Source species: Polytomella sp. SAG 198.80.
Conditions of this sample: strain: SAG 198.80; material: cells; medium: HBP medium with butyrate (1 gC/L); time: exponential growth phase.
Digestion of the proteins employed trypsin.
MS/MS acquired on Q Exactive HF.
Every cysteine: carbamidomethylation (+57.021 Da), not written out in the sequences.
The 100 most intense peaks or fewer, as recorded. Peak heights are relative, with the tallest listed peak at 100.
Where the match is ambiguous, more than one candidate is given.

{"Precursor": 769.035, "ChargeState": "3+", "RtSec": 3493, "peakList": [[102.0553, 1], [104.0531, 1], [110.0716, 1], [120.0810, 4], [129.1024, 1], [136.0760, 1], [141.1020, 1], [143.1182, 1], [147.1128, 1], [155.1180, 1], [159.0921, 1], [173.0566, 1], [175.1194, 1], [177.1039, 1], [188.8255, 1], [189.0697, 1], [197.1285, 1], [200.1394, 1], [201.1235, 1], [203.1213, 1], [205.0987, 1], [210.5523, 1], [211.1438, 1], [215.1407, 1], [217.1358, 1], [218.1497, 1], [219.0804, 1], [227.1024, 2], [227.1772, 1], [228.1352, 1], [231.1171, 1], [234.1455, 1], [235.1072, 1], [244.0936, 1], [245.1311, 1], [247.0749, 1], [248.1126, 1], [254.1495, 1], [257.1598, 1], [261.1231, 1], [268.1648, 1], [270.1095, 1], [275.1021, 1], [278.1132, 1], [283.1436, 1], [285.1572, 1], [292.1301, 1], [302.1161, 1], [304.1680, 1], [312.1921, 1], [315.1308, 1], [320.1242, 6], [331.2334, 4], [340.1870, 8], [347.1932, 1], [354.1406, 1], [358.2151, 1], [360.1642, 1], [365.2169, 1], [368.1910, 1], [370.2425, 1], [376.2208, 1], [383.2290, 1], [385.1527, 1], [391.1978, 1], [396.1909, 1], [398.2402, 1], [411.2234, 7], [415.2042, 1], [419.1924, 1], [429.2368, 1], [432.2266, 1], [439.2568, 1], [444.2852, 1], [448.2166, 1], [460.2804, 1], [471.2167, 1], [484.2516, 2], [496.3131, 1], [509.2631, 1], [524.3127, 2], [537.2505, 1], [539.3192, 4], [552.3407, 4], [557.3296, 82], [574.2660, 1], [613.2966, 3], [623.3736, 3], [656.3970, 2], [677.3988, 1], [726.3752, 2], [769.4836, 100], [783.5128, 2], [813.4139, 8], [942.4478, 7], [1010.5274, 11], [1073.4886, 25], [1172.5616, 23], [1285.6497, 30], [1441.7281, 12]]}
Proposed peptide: DGFVMGEGAGVLVMESLEHAEK
Conf.: very likely, 90%
Modifications: none; Formula: C99H157N25O34S2; Calculated mass: 2304.0766 Da; Bond coverage: 14 of 21
Ion assignments: 102.0553 is imm(E), 104.0531 is imm(M), 110.0716 is imm(H), 120.0810 is imm(F), 129.1024 is y1-H2O, 147.1128 is y1, 173.0566 is b2, 177.1039 is int(GF-CO), 189.0697 is int(MG), 201.1235 is int(SL), 203.1213 is int(VM-CO), 205.0987 is int(GF), 228.1352 is int(AGV), 231.1171 is int(VM), 244.0936 is int(GEG), 285.1572 is int(GAGV), 292.1301 is a3, 302.1161 is b3-H2O, 304.1680 is int(GFV), 315.1308 is int(GEGA), 320.1242 is b3, 347.1932 is y3, 391.1978 is a4, 419.1924 is b4, 484.2516 is y4, 537.2505 is y9^2, 613.2966 is y5, 726.3752 is y6, 813.4139 is y7, 942.4478 is y8, 1073.4886 is y9, 1172.5616 is y10, 1285.6497 is y11, 1441.7281 is y13